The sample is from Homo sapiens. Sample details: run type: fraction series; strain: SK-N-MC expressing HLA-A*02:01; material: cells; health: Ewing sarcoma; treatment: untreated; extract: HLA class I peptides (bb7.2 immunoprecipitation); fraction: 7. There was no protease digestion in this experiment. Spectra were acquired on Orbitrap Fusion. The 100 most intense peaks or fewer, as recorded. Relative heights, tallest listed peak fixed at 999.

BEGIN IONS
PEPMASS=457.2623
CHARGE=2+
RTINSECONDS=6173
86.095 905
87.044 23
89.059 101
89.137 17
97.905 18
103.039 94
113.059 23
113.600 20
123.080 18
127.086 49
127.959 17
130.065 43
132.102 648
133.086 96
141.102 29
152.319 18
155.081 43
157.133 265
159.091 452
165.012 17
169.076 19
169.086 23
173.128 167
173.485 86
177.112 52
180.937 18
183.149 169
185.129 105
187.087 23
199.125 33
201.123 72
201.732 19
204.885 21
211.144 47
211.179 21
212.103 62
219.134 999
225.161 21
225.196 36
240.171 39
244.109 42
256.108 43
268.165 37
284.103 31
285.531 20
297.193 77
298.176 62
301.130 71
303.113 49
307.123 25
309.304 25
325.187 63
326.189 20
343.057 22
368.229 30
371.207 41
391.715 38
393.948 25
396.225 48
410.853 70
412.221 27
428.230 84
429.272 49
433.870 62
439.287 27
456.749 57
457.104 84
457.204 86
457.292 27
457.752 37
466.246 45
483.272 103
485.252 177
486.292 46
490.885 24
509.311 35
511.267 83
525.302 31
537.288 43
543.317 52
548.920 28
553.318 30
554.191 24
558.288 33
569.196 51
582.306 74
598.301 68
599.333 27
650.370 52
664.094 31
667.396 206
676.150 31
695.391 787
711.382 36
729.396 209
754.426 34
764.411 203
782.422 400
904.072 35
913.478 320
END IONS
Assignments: y2+ = 219.134 | imm(L/I) = 86.095 | b7+ = 695.391 | y1+ = 132.102 | imm(W) = 159.091 | b8+ = 782.422 | a2+ = 157.133 | y7+ = 729.396 | a7+ = 667.396 | b8-H2O+ = 764.411 | b5+ = 485.252 | int. PI-CO = 183.149 | b2+ = 185.129 | b4+ = 428.230 | b6+ = 582.306 | y2-H2O+ = 201.123 | int. WGG = 301.130 | int. GGPI = 325.187 | int. PIS = 298.176 | int. GGP = 212.103 | y6+ = 543.317 | int. GP-CO = 127.086 | y4+ = 429.272 | int. PI = 211.144 | y5+ = 486.292 | int. GP = 155.081 | int. WG = 244.109 | b3+ = 371.207 | int. GPI = 268.165 | y7-H2O+ = 711.382 | a8+ = 754.426 | y6-H2O+ = 525.302 | int. GGPI iso1 = 326.189
Likeliest peptide: ALWGGPISL (confident)
Modified residues: none; Theoretical neutral mass: 912.5069 Da; Precursor error: +3.4 ppm; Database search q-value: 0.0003; From protein: Pecanex-like protein 3 (PCNX3, Q9H6A9); Position in protein: 1799-1807; Precursor neutral mass: 912.510 Da; Order not shown by the fragments: A1-L2